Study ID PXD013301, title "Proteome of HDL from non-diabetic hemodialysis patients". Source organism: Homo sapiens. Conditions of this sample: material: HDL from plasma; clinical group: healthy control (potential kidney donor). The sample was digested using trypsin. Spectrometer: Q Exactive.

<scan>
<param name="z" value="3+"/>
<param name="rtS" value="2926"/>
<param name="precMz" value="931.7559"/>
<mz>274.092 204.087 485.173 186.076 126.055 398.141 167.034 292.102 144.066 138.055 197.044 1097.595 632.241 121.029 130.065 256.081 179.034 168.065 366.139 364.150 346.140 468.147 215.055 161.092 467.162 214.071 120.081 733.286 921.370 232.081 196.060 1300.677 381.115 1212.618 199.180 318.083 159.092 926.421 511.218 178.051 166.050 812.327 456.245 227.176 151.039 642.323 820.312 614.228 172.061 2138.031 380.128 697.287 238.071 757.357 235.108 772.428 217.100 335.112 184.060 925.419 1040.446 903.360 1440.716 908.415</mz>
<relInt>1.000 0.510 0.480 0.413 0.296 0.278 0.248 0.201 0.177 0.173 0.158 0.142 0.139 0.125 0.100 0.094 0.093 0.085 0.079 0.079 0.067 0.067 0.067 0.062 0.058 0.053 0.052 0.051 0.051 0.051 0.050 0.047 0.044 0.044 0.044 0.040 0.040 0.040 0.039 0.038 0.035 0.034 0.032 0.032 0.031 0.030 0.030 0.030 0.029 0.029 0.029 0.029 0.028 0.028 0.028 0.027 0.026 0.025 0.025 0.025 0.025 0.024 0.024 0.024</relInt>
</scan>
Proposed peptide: unknown
Observed mass: 2792.246 Da